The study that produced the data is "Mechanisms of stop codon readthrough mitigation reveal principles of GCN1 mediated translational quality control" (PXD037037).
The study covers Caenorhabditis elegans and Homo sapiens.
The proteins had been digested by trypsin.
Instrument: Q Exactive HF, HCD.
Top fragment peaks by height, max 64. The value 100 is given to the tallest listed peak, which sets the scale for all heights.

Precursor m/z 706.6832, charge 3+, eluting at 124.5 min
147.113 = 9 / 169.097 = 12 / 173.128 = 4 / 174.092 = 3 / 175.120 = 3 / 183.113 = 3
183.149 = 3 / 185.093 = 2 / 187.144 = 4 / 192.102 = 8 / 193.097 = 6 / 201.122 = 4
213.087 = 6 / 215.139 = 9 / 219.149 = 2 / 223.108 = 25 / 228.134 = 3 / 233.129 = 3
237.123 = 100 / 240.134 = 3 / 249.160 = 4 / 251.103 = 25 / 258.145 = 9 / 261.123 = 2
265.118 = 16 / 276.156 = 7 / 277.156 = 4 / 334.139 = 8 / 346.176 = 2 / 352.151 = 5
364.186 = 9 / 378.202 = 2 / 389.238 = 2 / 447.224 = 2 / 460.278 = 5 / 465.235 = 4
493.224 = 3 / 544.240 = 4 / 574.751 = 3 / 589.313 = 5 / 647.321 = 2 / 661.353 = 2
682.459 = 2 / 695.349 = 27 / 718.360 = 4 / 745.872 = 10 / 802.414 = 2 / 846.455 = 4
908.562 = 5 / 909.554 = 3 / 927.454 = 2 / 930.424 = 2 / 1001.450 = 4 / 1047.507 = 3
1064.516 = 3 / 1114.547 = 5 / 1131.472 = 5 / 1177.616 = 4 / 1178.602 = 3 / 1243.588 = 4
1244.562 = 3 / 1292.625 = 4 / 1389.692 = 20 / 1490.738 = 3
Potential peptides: {"TYSYLTPDLW(+31.99)KEEALEK": 0.90}
Mods: dioxidation on W10; Molecular formula: C97H144N20O33; Monoisotopic mass: 2117.0205 Da; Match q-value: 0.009; Organism: Caenorhabditis elegans; Neutral mass: 2117.028 Da
Fragment assignments: y1 at 147.113, y2 at 276.156, y3 at 389.238, y4 at 460.278, y5 at 589.313, y6 at 718.360, y7 at 846.455, y8 at 1064.516, y9 at 1177.616, y10 at 1292.625, y11 at 1389.692, y11(2+) at 695.349, y12 at 1490.738, y12(2+) at 745.872, y13(2+) at 802.414, y15(2+) at 927.454, b2 at 265.118, b3 at 352.151, y2-H2O at 258.145, y8-NH3 at 1047.507, b3-H2O at 334.139, a2 at 237.123, int PD-CO at 185.093, int LT-CO at 187.144, int PD at 213.087, int LT at 215.139, int YS-CO at 223.108, int YL-CO at 249.160, int YS at 251.103, int YL at 277.156, int SYL-H2O at 346.176, int SYL at 364.186, int YLT at 378.202, int SYLT at 465.235, int PDLW(+31.99) at 544.240